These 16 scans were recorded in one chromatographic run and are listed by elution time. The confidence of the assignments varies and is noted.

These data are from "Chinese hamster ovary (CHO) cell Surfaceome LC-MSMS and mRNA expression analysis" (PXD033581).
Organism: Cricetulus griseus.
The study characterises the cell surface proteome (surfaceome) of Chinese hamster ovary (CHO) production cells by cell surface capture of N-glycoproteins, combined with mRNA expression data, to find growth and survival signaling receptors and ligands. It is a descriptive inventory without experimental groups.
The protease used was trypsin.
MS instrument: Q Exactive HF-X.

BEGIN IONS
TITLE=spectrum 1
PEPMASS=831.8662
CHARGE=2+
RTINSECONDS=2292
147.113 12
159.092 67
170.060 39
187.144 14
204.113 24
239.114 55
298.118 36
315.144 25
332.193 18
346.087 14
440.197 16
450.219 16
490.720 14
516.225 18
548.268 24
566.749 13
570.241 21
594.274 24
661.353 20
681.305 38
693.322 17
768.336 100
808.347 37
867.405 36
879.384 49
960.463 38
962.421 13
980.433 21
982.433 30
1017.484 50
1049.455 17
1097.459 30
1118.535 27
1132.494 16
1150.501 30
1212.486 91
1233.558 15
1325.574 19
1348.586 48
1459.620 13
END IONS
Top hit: WQN(deam)DTGPSDLSEGQK
Assignment confidence: confident, 99%
Other candidates: nothing close
Peak identities:
| m/z | ion |
|---|---|
| 159.092 | imm. W |
| 1017.484 | y10 |
| 1348.586 | y13 |
| 960.463 | y9 |
| 298.118 | b2-NH3 |
| 1097.459 | b10-H2O |
| 1118.535 | y11 |
| 315.144 | b2 |
| 548.268 | y5 |
| 661.353 | y6 |
| 332.193 | y3 |
| 1233.558 | y12 |
| 1459.620 | y14-NH3 |
| 147.113 | y1 |

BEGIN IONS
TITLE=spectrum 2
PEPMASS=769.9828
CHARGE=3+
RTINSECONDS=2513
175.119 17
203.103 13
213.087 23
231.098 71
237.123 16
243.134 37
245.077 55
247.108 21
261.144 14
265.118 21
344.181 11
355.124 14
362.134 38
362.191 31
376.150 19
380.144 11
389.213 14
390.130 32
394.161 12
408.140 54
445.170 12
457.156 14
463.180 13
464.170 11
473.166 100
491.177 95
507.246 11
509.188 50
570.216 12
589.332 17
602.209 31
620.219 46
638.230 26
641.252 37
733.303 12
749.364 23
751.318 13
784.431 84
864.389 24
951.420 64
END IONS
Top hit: EANQTYC[+58.0055]SSDSLSNC[+58.0055]TVVN[+0.9840]R
Assignment confidence: fairly confident, 85%
Other candidates: nothing close
Peak identities:
| m/z | ion |
|---|---|
| 951.420 | y8 |
| 864.389 | y7 |
| 589.332 | y5 |
| 175.119 | y1 |
| 389.213 | y3 |

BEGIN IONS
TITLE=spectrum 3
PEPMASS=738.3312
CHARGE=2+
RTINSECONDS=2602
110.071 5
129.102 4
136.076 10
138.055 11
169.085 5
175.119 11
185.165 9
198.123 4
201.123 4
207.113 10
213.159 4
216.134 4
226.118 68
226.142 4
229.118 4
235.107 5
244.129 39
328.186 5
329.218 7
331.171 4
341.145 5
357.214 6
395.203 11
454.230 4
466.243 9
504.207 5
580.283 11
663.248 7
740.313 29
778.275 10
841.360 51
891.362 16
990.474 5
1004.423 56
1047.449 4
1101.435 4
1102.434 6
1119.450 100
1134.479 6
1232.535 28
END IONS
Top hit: GSVINYTC[+58.0055]NAGYR
Assignment confidence: fairly confident, 90%
Other candidates: nothing close
Peak identities:
| m/z | ion |
|---|---|
| 1119.450 | y9 |
| 226.118 | b3-H2O |
| 244.129 | b3 |
| 1232.535 | y10 |
| 175.119 | y1 |
| 395.203 | y3 |
| 580.283 | y5 |
| 136.076 | imm. Y |
| 185.165 | int VI-CO |
| 466.243 | y4 |
| 329.218 | a4 |
| 1102.434 | y9-NH3 |
| 357.214 | b4 |
| 1101.435 | y9-H2O |
| 216.134 | a3 |
| 213.159 | int VI |
| 454.230 | b5-NH3 |

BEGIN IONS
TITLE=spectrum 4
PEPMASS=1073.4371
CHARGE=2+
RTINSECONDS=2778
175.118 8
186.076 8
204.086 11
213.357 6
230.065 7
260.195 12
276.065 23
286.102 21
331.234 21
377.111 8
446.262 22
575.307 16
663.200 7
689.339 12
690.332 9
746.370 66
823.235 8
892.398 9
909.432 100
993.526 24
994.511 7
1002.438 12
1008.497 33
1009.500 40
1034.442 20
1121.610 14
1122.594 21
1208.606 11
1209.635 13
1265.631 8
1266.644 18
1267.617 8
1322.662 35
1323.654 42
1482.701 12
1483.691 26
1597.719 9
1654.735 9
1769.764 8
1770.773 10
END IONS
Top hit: NC[+58.0055]TN[+0.9840]GNC[+58.0055]GGSLVYGNEDALK
Assignment confidence: fairly confident, 90%
Other candidates: nothing close
Peak identities:
| m/z | ion |
|---|---|
| 909.432 | y8 |
| 746.370 | y7 |
| 1009.500 | y9 13C |
| 1322.662 | y13 |
| 1008.497 | y9 |
| 1483.691 | y14 |
| 276.065 | b2 |
| 446.262 | y4 |
| 331.234 | y3 |
| 575.307 | y5 |
| 260.195 | y2 |
| 689.339 | y6 |
| 1208.606 | y11 |
| 1770.773 | y17 13C |
| 1654.735 | y16 |
| 1597.719 | y15 |
| 892.398 | y8-NH3 |
| 1265.631 | y12 |
| 377.111 | b3 |
| 1769.764 | y17 |
| 663.200 | b6 |

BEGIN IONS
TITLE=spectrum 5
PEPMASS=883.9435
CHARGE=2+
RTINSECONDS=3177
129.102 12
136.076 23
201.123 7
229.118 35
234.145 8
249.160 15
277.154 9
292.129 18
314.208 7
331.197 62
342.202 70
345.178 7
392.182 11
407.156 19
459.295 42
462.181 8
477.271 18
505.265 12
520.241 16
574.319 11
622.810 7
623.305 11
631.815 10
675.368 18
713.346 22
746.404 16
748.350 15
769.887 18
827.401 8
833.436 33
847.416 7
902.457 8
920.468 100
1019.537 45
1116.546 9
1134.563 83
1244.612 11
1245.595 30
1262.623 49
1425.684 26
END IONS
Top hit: LDLYQN(deam)VSSATDKPSK
Assignment confidence: confident, 99%
Other candidates: nothing close
Peak identities:
| m/z | ion |
|---|---|
| 920.468 | y9 |
| 1134.563 | y11 |
| 342.202 | b3 |
| 331.197 | y3 |
| 1262.623 | y12 |
| 1019.537 | y10 |
| 459.295 | y4 |
| 229.118 | b2 |
| 833.436 | y8 |
| 1245.595 | y12-NH3 |
| 1425.684 | y13 |
| 136.076 | imm. Y |
| 713.346 | y13 2+ |
| 407.156 | int YQN(deam) |
| 292.129 | int YQ |
| 769.887 | y14 2+ |
| 675.368 | y6 |
| 477.271 | a4 |
| 520.241 | int DLYQ |
| 746.404 | y7 |
| 249.160 | int LY-CO |
| 748.350 | b6 |
| 129.102 | y1-H2O |
| 505.265 | b4 |
| 392.182 | int DLY |
| 574.319 | y5 |
| 623.305 | y12-NH3 2+ |
| 1244.612 | y12-H2O |
| 631.815 | y12 2+ |
| 277.154 | int LY |
| 1116.546 | y11-H2O |
| 902.457 | y9-H2O |
| 827.401 | y15 2+ |
| 234.145 | y2 |
| 314.208 | a3 |
| 345.178 | int TDK |
| 622.810 | y12-H2O 2+ |
| 847.416 | b7 |
| 201.123 | a2 |

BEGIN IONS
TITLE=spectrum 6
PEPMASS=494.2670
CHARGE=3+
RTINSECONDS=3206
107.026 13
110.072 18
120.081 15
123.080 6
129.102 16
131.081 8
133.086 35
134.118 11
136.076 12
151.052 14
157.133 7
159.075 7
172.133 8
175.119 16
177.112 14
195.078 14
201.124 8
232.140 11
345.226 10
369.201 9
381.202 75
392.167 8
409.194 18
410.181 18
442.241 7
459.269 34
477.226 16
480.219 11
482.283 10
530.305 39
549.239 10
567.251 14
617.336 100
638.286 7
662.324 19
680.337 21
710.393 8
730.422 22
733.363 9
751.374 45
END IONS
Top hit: GVHN(deam)ASLALSANIGR
Assignment confidence: fairly confident, 90%
Other candidates: nothing close
Peak identities:
| m/z | ion |
|---|---|
| 617.336 | y6 |
| 751.374 | b8 |
| 530.305 | y5 |
| 459.269 | y4 |
| 730.422 | y7 |
| 680.337 | b7 |
| 662.324 | b7-H2O |
| 110.072 | imm. H |
| 129.102 | a2 |
| 175.119 | y1 |
| 567.251 | b6 |
| 232.140 | y2 |
| 480.219 | b5 |
| 549.239 | b6-H2O |
| 345.226 | y3 |
| 733.363 | b8-H2O |
| 201.124 | int SL |
| 131.081 | int AS-CO |
| 159.075 | int AS |
| 442.241 | y4-NH3 |

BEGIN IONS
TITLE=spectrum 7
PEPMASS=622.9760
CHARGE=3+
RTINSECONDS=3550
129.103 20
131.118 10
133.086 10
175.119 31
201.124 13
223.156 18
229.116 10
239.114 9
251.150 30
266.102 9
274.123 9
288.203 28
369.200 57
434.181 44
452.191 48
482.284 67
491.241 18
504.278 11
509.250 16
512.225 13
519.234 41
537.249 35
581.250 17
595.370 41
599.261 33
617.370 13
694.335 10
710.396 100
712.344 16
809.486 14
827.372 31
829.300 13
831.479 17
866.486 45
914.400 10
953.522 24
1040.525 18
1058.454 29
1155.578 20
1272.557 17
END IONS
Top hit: HLTC[+58.0055]SLNSSGVDIIGHR
Assignment confidence: fairly confident, 90%
Other candidates: nothing close
Peak identities:
| m/z | ion |
|---|---|
| 710.396 | y6 |
| 482.284 | y4 |
| 369.200 | y3 |
| 866.486 | y8 |
| 595.370 | y5 |
| 175.119 | y1 |
| 827.372 | b7 |
| 251.150 | b2 |
| 1058.454 | b10 |
| 953.522 | y9 |
| 223.156 | a2 |
| 1272.557 | b12 |
| 201.124 | int SL |
| 914.400 | b8 |

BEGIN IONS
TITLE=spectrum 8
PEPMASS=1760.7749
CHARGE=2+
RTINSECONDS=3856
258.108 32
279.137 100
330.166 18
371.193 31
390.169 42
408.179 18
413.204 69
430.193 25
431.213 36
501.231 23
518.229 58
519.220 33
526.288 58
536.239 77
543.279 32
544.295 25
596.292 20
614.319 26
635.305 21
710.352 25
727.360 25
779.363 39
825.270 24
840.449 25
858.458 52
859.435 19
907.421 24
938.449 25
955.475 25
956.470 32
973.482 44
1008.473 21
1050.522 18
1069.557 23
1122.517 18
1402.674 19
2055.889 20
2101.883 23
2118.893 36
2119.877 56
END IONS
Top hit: SELTISNLDINSDPGTYMC[+58.0055]NATNTQGSVQEIM[+15.9949]
Assignment confidence: fairly confident, 90%
Other candidates: nothing close
Peak identities:
| m/z | ion |
|---|---|
| 279.137 | y2 |
| 536.239 | y4 |
| 413.204 | b4-H2O |
| 526.288 | b5-H2O |
| 518.229 | y4-H2O |
| 858.458 | b8 |
| 973.482 | b9 |
| 390.169 | y3-H2O |
| 779.363 | y7 |
| 2118.893 | y19 |
| 431.213 | b4 |
| 519.220 | y4-NH3 |
| 956.470 | b9-NH3 |
| 258.108 | int QE |
| 371.193 | int QEI |
| 544.295 | b5 |
| 955.475 | b9-H2O |
| 430.193 | int SNLD |
| 727.360 | b7-H2O |
| 840.449 | b8-H2O |
| 907.421 | y8 |
| 2101.883 | y19-NH3 |
| 1069.557 | b10-NH3 |
| 635.305 | y5 |
| 1008.473 | y9 |
| 1402.674 | b13 |
| 330.166 | b3 |
| 1122.517 | y10 |
| 408.179 | y3 |

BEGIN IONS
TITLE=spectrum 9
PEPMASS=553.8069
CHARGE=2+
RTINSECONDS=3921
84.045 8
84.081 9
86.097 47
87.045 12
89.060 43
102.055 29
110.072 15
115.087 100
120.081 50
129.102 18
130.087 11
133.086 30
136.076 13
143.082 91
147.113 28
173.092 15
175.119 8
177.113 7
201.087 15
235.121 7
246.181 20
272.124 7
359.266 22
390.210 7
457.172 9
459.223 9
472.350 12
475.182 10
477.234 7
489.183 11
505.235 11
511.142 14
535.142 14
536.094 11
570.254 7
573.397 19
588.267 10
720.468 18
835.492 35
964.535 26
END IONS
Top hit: AAEN(deam)FTLLVK
Assignment confidence: confident, 99%
Other candidates: nothing close
Peak identities:
| m/z | ion |
|---|---|
| 115.087 | a2 |
| 143.082 | b2 |
| 120.081 | imm. F |
| 86.097 | imm. L/I |
| 835.492 | y7 |
| 102.055 | imm. E |
| 147.113 | y1 |
| 964.535 | y8 |
| 359.266 | y3 |
| 246.181 | y2 |
| 573.397 | y5 |
| 720.468 | y6 |
| 129.102 | y1-H2O |
| 201.087 | int AE |
| 173.092 | int AE-CO |
| 472.350 | y4 |
| 130.087 | y1-NH3 |
| 84.081 | imm. K-NH3 |
| 84.045 | imm. E-H2O |
| 272.124 | b3 |
| 477.234 | int N(deam)FTL |

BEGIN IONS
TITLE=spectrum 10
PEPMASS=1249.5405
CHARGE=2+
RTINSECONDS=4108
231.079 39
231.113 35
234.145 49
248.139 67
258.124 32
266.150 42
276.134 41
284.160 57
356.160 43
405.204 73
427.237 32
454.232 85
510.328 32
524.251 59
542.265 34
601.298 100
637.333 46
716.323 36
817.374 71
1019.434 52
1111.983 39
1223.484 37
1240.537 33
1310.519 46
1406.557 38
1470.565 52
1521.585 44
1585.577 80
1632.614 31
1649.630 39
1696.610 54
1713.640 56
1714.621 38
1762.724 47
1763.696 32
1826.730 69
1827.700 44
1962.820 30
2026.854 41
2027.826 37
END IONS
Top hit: QFPVSLLQNC[+58.0055]SGM[+15.9949]SDTDFGYSK
Assignment confidence: fairly confident, 90%
Other candidates: nothing close
Peak identities:
| m/z | ion |
|---|---|
| 601.298 | y5 |
| 454.232 | y4 |
| 1585.577 | y14 |
| 817.374 | y7 |
| 1826.730 | y16 |
| 248.139 | a2 |
| 284.160 | int PVS |
| 1713.640 | y15 |
| 1696.610 | y15-NH3 |
| 1019.434 | y9 |
| 234.145 | y2 |
| 1762.724 | y16-CH4SO |
| 1310.519 | y12 |
| 1521.585 | y14-CH4SO |
| 356.160 | b3-NH3 |
| 266.150 | int PVS-H2O |
| 2026.854 | y18 |
| 276.134 | b2 |
| 1111.983 | y20 2+ |
| 1649.630 | y15-CH4SO |
| 2027.826 | b18-NH3 |
| 1223.484 | y11 |
| 716.323 | y6 |
| 542.265 | b5-NH3 |
| 1240.537 | precursor-H2O 2+ |
| 510.328 | int PVSLL |
| 258.124 | b2-H2O |

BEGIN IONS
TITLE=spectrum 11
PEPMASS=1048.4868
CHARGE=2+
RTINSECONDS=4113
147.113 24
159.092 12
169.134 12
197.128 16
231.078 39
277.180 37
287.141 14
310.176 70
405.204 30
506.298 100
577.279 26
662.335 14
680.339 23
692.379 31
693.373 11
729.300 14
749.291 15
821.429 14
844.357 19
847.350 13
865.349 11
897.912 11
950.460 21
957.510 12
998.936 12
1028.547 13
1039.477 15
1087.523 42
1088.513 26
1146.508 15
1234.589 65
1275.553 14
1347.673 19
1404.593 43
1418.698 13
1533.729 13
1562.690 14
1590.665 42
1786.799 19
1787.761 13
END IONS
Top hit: VSN(deam)SSSDAIFHEEWPVYK
Assignment confidence: fairly confident, 95%
Other candidates: nothing close
Peak identities:
| m/z | ion |
|---|---|
| 506.298 | y4 |
| 310.176 | y2 |
| 1234.589 | y9 |
| 1404.593 | b13 |
| 1590.665 | b14 |
| 1087.523 | y8 |
| 692.379 | y5 |
| 147.113 | y1 |
| 950.460 | y7 |
| 1786.799 | b16 |
| 1347.673 | y10 |
| 844.357 | b15 2+ |
| 197.128 | int PV |
| 1039.477 | precursor-H2O 2+ |
| 1146.508 | b11 |
| 749.291 | b8 |
| 821.429 | y6 |
| 1275.553 | b12 |
| 1418.698 | y11 |
| 1533.729 | y12 |
| 159.092 | imm. W |
| 998.936 | y17 2+ |
| 169.134 | int PV-CO |
| 897.912 | y15 2+ |

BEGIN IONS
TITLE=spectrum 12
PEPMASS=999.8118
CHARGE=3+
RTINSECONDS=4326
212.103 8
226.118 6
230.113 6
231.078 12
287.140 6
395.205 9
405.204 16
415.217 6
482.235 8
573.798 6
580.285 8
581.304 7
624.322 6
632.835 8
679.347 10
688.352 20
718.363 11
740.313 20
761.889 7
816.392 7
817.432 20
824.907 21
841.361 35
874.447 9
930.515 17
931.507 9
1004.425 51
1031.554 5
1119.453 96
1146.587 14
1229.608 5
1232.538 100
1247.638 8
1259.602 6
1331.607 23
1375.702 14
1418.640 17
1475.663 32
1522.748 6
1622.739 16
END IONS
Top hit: PNNGVVHVLTDTQFGSVINYTC[+58.0055]NAGYR
Assignment confidence: fairly confident, 90%
Other candidates: nothing close
Peak identities:
| m/z | ion |
|---|---|
| 1232.538 | y10 |
| 1119.453 | y9 |
| 1475.663 | y13 |
| 1331.607 | y11 |
| 824.907 | b16-H2O 2+ |
| 817.432 | b8 |
| 688.352 | b13 2+ |
| 1418.640 | y12 |
| 930.515 | b9 |
| 1622.739 | y14 |
| 1146.587 | b11 |
| 1375.702 | b13 |
| 718.363 | b7 |
| 679.347 | b13-H2O 2+ |
| 395.205 | y3 |
| 874.447 | b17-H2O 2+ |
| 580.285 | y5 |
| 1247.638 | b12 |
| 212.103 | b2 |
| 482.235 | b5 |
| 761.889 | b14 2+ |
| 581.304 | b6 |
| 230.113 | int TQ |
| 573.798 | b11 2+ |
| 624.322 | b12 2+ |

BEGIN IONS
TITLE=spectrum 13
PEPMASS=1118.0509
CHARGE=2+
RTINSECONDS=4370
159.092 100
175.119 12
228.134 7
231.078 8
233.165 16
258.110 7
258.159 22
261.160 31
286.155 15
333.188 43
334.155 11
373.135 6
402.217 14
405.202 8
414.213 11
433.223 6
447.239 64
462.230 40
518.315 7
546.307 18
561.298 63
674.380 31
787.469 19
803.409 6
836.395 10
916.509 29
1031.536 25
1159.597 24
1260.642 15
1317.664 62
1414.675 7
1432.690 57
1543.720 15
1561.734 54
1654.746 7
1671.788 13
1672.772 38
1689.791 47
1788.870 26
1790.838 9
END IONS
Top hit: LFWVQEN(deam)GTQDELIVEGTR
Assignment confidence: confident, 99%
Other candidates: nothing close
Peak identities:
| m/z | ion |
|---|---|
| 159.092 | imm. W |
| 447.239 | b3 |
| 561.298 | y5 |
| 1317.664 | y12 |
| 1432.690 | y13 |
| 1689.791 | y15 |
| 333.188 | y3 |
| 462.230 | y4 |
| 1672.772 | y15-NH3 |
| 261.160 | b2 |
| 674.380 | y6 |
| 916.509 | y8 |
| 1788.870 | y16 |
| 1031.536 | y9 |
| 1159.597 | y10 |
| 258.159 | int WV-CO |
| 787.469 | y7 |
| 546.307 | b4 |
| 233.165 | a2 |
| 1260.642 | y11 |
| 286.155 | int WV |
| 1671.788 | y15-H2O |
| 175.119 | y1 |
| 414.213 | int WVQ |
| 334.155 | int FW |
| 836.395 | y15-H2O 2+ |
| 258.110 | int QE |
| 1414.675 | y13-H2O |
| 228.134 | int VQ |
| 518.315 | a4 |
| 433.223 | int FWV |
| 803.409 | b6 |
| 373.135 | int QEN(deam) |

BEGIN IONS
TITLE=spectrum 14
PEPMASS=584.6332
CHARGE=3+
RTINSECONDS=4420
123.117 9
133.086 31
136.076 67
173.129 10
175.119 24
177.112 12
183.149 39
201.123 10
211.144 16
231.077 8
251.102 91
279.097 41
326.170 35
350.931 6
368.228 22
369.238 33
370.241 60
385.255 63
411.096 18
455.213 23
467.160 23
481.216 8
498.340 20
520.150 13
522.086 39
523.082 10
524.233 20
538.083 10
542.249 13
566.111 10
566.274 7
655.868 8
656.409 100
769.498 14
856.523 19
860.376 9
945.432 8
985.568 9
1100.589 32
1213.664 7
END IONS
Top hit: DYYPIN(deam)ESLASLPLR
Assignment confidence: confident, 98%
Other candidates: nothing close
Peak identities:
| m/z | ion |
|---|---|
| 656.409 | y6 |
| 251.102 | a2 |
| 136.076 | imm. Y |
| 385.255 | y3 |
| 279.097 | b2 |
| 183.149 | int PI-CO |
| 326.170 | int PIN(deam) |
| 1100.589 | y10 |
| 175.119 | y1 |
| 455.213 | int PIN(deam)E |
| 368.228 | y3-NH3 |
| 498.340 | y4 |
| 856.523 | y8 |
| 211.144 | int PI |
| 769.498 | y7 |
| 542.249 | int PIN(deam)ES |
| 173.129 | int SL-CO |
| 201.123 | int SL |
| 985.568 | y9 |
| 655.868 | y12 2+ |

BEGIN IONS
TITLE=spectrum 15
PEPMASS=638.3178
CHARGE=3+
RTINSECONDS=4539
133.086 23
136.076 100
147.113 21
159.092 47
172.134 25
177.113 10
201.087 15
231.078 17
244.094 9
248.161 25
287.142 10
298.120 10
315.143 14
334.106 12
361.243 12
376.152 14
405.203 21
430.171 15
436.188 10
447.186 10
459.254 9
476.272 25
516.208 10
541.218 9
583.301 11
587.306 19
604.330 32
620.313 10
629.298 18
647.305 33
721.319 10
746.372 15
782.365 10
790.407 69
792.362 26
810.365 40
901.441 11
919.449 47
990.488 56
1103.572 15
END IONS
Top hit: LM(ox)DASLYLAEWQN(deam)ITK
Assignment confidence: confident, 99%
Other candidates: nothing close
Peak identities:
| m/z | ion |
|---|---|
| 136.076 | imm. Y |
| 790.407 | y6 |
| 990.488 | y8 |
| 159.092 | imm. W |
| 919.449 | y7 |
| 810.365 | b7 |
| 647.305 | b6 |
| 604.330 | y5 |
| 792.362 | b7-H2O |
| 248.161 | y2 |
| 476.272 | y4 |
| 147.113 | y1 |
| 587.306 | y5-NH3 |
| 629.298 | b6-H2O |
| 430.171 | int WQN(deam) |
| 201.087 | int AE |
| 746.372 | b7-CH4SO |
| 1103.572 | y9 |
| 376.152 | b3 |
| 315.143 | int WQ |
| 361.243 | y3 |
| 334.106 | int M(ox)DA |
| 901.441 | y7-H2O |
| 447.186 | b4 |
| 516.208 | b5-H2O |
| 244.094 | int QN(deam) |

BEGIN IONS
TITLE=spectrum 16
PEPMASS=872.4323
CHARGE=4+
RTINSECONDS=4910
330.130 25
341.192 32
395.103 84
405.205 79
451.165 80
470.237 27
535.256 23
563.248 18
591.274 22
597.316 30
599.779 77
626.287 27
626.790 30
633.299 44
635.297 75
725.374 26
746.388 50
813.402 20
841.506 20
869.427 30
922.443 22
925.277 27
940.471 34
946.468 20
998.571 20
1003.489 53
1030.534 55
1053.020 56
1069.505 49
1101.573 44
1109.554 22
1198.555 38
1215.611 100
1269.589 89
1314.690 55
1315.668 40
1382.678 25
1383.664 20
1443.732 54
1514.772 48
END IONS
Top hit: LFHAQQGSAEEALVN(deam)FTQAEVNAGNILYEHGK
Assignment confidence: leaning, 65%
Other candidates: LFHAQQGSAEEALVNFTQ(deam)AEVNAGNILYEHGK - doubtful, 10%
Peak identities for the leading candidate:
| m/z | ion |
|---|---|
| 1215.611 | y11 |
| 1269.589 | b12 |
| 599.779 | b11 2+ |
| 635.297 | b12 2+ |
| 1053.020 | y19 2+ |
| 1030.534 | y9 |
| 1314.690 | y12 |
| 1443.732 | y13 |
| 1003.489 | y18 2+ |
| 746.388 | y6 |
| 1069.505 | b10 |
| 1514.772 | y14 |
| 633.299 | y5 |
| 1101.573 | y10 |
| 1198.555 | b11 |
| 940.471 | b9 |
| 341.192 | y3 |
| 626.790 | b12-NH3 2+ |
| 869.427 | b8 |
| 597.316 | b5 |
| 470.237 | y4 |
| 626.287 | b12-H2O 2+ |
| 725.374 | b6 |
| 1382.678 | b13 |
| 330.130 | int AEE |
| 535.256 | b10 2+ |
| 591.274 | b11-NH3 2+ |
| 922.443 | b9-H2O |
| 1109.554 | y20 2+ |
| 813.402 | y15-NH3 2+ |